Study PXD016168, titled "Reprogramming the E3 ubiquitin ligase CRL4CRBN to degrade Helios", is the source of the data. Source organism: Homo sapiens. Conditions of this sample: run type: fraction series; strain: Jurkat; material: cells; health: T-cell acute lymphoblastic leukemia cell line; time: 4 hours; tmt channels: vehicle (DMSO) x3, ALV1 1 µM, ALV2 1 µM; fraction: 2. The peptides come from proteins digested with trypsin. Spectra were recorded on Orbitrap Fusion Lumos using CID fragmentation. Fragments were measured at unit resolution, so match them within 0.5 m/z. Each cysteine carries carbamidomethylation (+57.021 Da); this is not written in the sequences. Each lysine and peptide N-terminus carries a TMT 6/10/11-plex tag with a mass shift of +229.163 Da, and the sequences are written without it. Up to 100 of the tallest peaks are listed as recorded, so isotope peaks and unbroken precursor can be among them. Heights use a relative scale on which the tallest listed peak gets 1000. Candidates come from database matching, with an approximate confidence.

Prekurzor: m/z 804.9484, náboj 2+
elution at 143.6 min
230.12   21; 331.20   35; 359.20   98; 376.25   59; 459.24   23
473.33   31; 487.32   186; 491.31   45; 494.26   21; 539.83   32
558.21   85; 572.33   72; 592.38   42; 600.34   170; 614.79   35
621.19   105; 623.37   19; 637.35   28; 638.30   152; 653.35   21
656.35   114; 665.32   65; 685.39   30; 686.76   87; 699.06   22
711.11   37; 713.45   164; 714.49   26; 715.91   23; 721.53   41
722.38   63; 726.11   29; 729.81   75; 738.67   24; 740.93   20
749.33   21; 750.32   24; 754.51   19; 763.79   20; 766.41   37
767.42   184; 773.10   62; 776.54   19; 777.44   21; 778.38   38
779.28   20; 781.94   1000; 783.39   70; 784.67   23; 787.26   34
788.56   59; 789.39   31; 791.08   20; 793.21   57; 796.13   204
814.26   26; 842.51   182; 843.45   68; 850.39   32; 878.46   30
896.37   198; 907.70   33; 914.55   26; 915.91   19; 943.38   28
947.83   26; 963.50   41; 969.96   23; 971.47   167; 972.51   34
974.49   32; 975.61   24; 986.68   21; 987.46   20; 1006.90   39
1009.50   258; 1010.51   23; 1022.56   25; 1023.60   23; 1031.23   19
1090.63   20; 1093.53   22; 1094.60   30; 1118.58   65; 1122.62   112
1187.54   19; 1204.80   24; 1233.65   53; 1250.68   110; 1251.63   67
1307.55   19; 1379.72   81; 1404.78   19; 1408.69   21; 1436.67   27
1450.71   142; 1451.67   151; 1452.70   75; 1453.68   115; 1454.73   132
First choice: EQILEEFS(fo)K
Estimated confidence: very likely, 90%
Modified residues: formylation on S8
Theoretical neutral mass: 1607.8812 Da
Mass error: +0.6 ppm
Intensity explained: 42%
Bonds covered: 8 of 8
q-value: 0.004
Precursor neutral mass: 1607.882 Da
Order not fixed by the main ion series: none
Identified fragments:
331.20 → a1
359.20 → b1
376.25 → y1
459.24 → a2
473.33 → y2-18
487.32 → b2
491.31 → y2
572.33 → a3
600.34 → b3
638.30 → y3
685.39 → a4
713.45 → b4
714.49 → b4 iso1
749.33 → y4-18
767.42 → y4
796.13 → precursor-18^2
842.51 → b5
843.45 → b5 iso1
878.46 → y5-18
896.37 → y5
971.47 → b6
972.51 → b6 iso1
1009.50 → y6
1010.51 → y6 iso1
1090.63 → a7
1118.58 → b7
1122.62 → y7
1250.68 → y8
1251.63 → y8 iso1